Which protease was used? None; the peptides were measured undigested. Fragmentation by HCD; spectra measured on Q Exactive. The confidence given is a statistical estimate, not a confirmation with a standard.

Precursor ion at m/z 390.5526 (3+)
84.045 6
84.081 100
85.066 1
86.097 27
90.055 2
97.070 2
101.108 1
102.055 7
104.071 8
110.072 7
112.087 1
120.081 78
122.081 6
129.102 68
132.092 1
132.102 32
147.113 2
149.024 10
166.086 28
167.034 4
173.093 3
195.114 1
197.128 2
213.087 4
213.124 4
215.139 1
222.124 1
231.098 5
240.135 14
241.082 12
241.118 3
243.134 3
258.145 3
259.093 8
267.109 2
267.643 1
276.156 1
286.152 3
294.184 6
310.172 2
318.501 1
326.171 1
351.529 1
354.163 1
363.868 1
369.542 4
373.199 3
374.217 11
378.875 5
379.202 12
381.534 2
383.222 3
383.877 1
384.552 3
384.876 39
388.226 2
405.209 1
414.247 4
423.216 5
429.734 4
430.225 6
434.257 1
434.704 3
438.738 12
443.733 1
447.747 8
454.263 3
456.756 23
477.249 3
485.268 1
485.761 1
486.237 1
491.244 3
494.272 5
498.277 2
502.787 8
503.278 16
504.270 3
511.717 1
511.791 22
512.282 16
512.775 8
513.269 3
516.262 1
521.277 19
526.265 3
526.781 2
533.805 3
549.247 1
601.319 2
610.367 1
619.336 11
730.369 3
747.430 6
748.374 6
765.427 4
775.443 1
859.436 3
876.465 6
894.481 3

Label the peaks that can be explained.
y1 +F 166.086
y2 +K 294.184
y5 +PVE 619.336
y5^2 310.172
y6 +R 775.443
y6^2 388.226
y7^2 +H 456.756
y8^2 +E 521.277
b2 +KE 258.145
b4^2 +HR 276.156
b6 +PV 747.430
b6^2 374.217
b7 +E 876.465
b7^2 438.738
b8^2 +K 502.787
y3-18 405.209
y7-18 894.481
y7-18^2 447.747
b2-18 240.135
b2-17 241.118
b4-17^2 267.643
b7-17 859.436
b7-18^2 429.734
b7-17^2 430.225
b8-17^2 494.272
a1 101.108
parent-18^3 384.552
parent-17^3 384.876
internal PV 197.128
internal EH 267.109
internal PVE 326.171
internal PVEK 454.263
Imm-E-18 84.045
Imm-K-17 84.081
Imm-E 102.055
Imm-H 110.072
Imm-R-17 112.087
Imm-F 120.081

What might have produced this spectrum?
KEHRPVEKF (confidence 0.99)

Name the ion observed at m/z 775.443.
m/z 775.443 represents y6, namely the last 6 residues (RPVEKF), charge 1+.

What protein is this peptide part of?
Mitotic spindle assembly checkpoint protein MAD2B (MAD2L2, Q9UI95), residues 90 to 98.

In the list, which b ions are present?
b2, b4, b6, b7 and b8.